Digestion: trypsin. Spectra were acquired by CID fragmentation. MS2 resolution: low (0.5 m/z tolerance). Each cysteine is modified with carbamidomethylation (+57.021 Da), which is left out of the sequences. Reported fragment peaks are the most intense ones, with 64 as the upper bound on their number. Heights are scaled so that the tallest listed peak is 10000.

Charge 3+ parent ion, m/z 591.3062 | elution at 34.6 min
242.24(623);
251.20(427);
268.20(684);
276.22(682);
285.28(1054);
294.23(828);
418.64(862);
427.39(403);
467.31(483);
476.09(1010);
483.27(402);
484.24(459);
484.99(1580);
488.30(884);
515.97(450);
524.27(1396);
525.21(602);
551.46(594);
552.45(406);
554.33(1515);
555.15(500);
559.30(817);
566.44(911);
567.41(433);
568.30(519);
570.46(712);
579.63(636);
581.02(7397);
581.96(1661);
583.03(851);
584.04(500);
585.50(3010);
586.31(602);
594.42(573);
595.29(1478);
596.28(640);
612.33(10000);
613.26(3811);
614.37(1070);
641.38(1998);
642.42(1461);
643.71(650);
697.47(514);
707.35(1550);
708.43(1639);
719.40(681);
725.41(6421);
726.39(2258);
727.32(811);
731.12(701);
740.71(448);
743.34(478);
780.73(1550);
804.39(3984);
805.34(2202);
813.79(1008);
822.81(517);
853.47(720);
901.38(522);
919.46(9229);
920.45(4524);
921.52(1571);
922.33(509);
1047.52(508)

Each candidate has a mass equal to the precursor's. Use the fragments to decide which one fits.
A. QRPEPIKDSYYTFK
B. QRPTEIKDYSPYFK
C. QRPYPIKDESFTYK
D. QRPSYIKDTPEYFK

Option: B; peptide: QRPTEIKDYSPYFK. Number of matched b and y ions: 5 for A, 19 for B, 5 for C and 6 for D.

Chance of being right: 99%
What each peak is: b4^2+ (242.24), b2-NH3 (268.20), y2-H2O (276.22), b2 (285.28), y2 (294.23), b7^2+ (427.39), b4 (483.27), b8^2+ (484.99), y8^2+ (524.27), y4 (554.33), y4 13C (555.15), b9^2+ (566.44), y9^2+ (581.02), precursor-H2O^3+ (585.50), b5-H2O (594.42), b5-NH3 (595.29), b5-NH3 13C (596.28), b5 (612.33), b5 13C (613.26), y5 (641.38), a6 (697.47), b6-H2O (707.35), b6-NH3 (708.43), b6 (725.41), b6 13C (726.39), y6 (804.39), y6 13C (805.34), b7 (853.47), y7 (919.46), y7 13C (920.45), y8 (1047.52)